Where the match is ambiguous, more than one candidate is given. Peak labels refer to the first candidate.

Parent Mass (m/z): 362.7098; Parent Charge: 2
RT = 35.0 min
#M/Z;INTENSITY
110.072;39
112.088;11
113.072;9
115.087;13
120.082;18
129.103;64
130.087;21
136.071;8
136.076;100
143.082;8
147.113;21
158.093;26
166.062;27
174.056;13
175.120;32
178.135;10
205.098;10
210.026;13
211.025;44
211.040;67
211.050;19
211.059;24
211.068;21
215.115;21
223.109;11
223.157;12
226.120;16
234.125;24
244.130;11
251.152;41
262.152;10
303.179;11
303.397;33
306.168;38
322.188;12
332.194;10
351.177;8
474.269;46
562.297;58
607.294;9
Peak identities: 129.103 = y1-H2O, 474.269 = y5, 251.152 = b2, 110.072 = imm. H, 306.168 = y6++, 130.087 = y1-NH3, 147.113 = y1, 322.188 = b3, 223.157 = a2, 244.130 = y2-NH3, 332.194 = y3, 351.177 = internal HAAA
Sequence: IHAAANK (prob. 98%)
Mods: none
Formula: C31H53N11O9
Theoretical neutral mass: 723.4028 Da
Explained intensity: 33%
Cleavages seen: 5 of 6
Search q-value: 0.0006
Neutral mass: 723.405 Da
Specificity: one end was not made by the enzyme

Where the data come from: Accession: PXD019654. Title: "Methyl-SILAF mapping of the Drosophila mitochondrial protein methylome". The sample under study is from Drosophila melanogaster. For digestion, trypsin was used. Fragmentation method: HCD.